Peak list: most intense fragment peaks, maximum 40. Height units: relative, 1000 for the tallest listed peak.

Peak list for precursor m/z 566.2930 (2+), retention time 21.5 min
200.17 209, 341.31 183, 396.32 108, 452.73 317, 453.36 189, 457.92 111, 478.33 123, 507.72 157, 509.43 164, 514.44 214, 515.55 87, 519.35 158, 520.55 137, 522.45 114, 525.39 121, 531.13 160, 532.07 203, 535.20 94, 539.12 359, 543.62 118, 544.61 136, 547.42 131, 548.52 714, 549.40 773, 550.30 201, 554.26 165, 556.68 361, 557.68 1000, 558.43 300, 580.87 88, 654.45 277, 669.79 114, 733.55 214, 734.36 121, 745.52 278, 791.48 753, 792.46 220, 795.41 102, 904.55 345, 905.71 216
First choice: NLIHEQYSK
Estimated probability: 0.99
PTMs: none
Chemical formula: C50H78N14O16
Precursor mass error: -0.5 ppm
Backbone bonds with an ion: 5 of 8
Fragment ions: 525.39 y4, 654.45 y5, 791.48 y6, 396.32 y6(2+), 904.55 y7, 452.73 y7(2+), 509.43 y8(2+), 341.31 b3, 478.33 b4, 200.17 a2, 557.68 prec-H2O(2+), 792.46 y6 isotope, 905.71 y7 isotope

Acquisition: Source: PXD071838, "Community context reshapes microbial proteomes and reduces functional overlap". Enzyme: trypsin. Frag. method: CID. Fragment m/z values are accurate only to about 0.5.